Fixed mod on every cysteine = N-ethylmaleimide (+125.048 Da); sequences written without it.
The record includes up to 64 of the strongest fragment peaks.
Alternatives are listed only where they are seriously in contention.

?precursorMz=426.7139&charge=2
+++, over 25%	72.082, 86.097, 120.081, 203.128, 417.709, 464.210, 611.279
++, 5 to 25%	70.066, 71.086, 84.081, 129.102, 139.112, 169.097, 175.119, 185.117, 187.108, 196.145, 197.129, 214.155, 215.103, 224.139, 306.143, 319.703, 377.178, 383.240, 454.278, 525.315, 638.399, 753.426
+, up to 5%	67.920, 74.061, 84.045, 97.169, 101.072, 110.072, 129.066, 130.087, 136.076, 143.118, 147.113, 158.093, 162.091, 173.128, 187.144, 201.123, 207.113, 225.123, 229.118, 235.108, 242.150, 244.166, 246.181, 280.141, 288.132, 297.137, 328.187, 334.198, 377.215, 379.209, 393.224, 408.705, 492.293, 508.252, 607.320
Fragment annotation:
175.119  y1
377.178  y3
464.210  y4
611.279  y5
306.143  y5^2
242.150  b2
158.093  y1-NH3
297.137  y5-H2O^2
224.139  b2-H2O
225.123  b2-NH3
101.072  a1
214.155  a2
417.709  prec-H2O^2
84.045  imm. Q-NH3
86.097  imm. L/I
120.081  imm. F
Rank 1: QIFSSDR (95%)
Modified residues: none; Theoretical neutral mass: 851.4137 Da; Matched intensity: 39%; Backbone bonds with an ion: 4 of 6; Neutral mass: 851.413 Da; Order not fixed by the main ion series: Q1-I2, S5-D6

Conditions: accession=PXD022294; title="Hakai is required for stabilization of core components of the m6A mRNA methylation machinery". Origin (species): Drosophila melanogaster. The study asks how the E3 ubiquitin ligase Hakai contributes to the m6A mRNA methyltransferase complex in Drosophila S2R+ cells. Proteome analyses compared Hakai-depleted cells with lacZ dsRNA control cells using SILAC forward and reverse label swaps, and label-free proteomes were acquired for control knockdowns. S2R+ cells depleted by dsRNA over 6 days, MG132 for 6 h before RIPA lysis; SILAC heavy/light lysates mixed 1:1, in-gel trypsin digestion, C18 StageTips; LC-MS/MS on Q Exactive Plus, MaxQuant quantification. Sample conditions: strain: S2R+; material: cells; genotype: control knockdown (lacZ dsRNA). The sample was digested using trypsin. Tandem mass spectra were obtained on Q Exactive Plus by means of HCD fragmentation.